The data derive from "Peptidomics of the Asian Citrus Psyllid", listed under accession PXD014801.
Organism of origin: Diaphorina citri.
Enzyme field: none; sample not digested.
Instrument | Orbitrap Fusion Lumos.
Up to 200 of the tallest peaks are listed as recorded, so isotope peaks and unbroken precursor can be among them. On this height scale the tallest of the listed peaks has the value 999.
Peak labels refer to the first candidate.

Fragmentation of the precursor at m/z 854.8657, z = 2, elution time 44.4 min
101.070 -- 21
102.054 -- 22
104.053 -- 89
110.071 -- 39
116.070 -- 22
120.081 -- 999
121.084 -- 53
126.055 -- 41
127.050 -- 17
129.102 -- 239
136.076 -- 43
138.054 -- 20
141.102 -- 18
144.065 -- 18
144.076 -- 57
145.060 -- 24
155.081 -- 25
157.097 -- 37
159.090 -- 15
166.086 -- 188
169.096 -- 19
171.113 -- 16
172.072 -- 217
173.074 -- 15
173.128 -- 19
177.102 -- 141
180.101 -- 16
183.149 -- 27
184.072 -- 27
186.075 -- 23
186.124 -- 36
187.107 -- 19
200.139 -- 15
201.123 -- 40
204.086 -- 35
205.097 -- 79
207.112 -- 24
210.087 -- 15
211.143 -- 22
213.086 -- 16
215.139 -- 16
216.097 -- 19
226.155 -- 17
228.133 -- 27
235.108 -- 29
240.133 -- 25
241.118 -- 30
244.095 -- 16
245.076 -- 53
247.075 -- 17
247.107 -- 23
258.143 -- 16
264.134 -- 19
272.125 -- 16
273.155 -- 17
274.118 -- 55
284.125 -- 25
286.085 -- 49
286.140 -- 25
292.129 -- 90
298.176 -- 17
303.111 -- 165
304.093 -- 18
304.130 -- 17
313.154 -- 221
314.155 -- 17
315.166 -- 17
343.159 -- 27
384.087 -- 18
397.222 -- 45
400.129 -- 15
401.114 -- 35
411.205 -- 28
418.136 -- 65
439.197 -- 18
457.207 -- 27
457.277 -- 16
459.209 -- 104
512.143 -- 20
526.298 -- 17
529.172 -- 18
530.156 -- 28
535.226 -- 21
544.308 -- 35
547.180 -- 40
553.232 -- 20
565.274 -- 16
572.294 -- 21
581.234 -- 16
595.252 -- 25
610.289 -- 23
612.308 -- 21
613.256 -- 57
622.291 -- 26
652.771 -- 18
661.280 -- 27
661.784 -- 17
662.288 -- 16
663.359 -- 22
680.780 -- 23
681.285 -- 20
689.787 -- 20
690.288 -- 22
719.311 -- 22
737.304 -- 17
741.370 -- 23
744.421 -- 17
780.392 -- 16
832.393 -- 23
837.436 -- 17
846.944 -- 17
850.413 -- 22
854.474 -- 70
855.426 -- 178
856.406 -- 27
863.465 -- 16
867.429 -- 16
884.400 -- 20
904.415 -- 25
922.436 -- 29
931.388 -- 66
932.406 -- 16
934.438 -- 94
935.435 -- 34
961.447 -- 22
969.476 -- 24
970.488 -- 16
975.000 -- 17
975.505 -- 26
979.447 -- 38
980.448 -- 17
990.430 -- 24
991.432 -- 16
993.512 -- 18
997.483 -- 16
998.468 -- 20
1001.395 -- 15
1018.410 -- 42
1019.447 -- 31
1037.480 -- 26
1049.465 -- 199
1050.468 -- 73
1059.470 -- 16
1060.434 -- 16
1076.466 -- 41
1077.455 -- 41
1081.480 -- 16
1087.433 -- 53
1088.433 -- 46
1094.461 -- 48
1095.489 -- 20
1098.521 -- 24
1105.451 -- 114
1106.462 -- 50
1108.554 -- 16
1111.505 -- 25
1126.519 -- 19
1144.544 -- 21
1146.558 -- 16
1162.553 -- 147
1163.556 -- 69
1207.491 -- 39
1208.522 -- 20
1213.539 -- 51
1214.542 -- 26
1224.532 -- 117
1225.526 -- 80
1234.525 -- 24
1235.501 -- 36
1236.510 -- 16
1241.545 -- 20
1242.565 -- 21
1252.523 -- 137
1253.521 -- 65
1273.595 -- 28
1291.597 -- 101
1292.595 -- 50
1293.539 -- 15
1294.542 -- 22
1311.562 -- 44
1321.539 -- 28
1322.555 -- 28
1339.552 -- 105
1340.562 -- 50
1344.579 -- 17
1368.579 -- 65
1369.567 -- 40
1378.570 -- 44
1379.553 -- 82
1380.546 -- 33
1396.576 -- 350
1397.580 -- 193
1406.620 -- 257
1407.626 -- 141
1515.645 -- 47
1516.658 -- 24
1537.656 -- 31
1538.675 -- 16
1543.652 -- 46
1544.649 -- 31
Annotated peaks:
* 166.09 = y1 +F
* 313.15 = y2 +F
* 457.21 = y4 +SG
* 934.44 = y8
* 1049.47 = y9 +D
* 1162.55 = y10 +I
* 1291.60 = y11 +E
* 1406.62 = y12 +D
* 1537.66 = y13 +M
* 172.07 = b2 +NG
* 303.11 = b3 +M
* 418.14 = b4 +D
* 547.18 = b5 +E
* 931.39 = b8 +IDR
* 1105.45 = b10 +SS
* 553.23 = b10^2
* 1252.52 = b11 +F
* 1339.55 = b12 +S
* 1396.58 = b13 +G
* 1543.65 = b14 +F
* 439.20 = y4-H2O
* 459.21 = y8-NH3^2
* 1144.54 = y10-H2O
* 286.09 = b3-NH3
* 400.13 = b4-H2O
* 401.11 = b4-NH3
* 529.17 = b5-H2O
* 530.16 = b5-NH3
* 1001.40 = b9-NH3
* 1235.50 = b11-NH3
* 1321.54 = b12-H2O
* 661.28 = b12-H2O^2
* 1378.57 = b13-H2O
* 1379.55 = b13-NH3
* 689.79 = b13-H2O^2
* 144.08 = a2
* 1077.46 = a10
* 1224.53 = a11
* 1311.56 = a12
* 1368.58 = a13
* 1515.65 = a14
* 127.05 = internal SG-H2O
* 145.06 = internal SG
* 177.10 = internal GF-CO
* 205.10 = internal GF
* 207.11 = internal SF-CO
* 235.11 = internal SF
* 245.08 = internal DE
* 247.08 = internal MD
* 274.12 = internal FSG-H2O
* 292.13 = internal FSG
* 304.09 = internal GMD
* 102.05 = imm E
* 104.05 = imm M
* 120.08 = imm F
* 121.08 = imm F M+1
* 173.07 = b2 M+1
* 314.16 = y2 M+1
* 661.78 = b12-H2O^2 M+1
* 662.29 = b12-H2O^2 M+2
* 690.29 = b13-H2O^2 M+1
* 935.44 = y8 M+1
* 1050.47 = y9 M+1
* 1106.46 = b10 M+1
* 1163.56 = y10 M+1
* 1225.53 = a11 M+1
* 1236.51 = b11-NH3 M+1
* 1253.52 = b11 M+1
* 1292.60 = y11 M+1
* 1340.56 = b12 M+1
* 1380.55 = b13-NH3 M+1
* 1397.58 = b13 M+1
* 1407.63 = y12 M+1
* 1516.66 = a14 M+1
* 1544.65 = b14 M+1
Ranking:
- NGMDEIDRSSFSGFF: 0.99
Modified residues: none | Formula: C74H105N19O26S | Calculated mass: 1707.7199 Da | Precursor mass error: -1.8 ppm | Explained intensity: 65% | Cleavages seen: 12 of 14 | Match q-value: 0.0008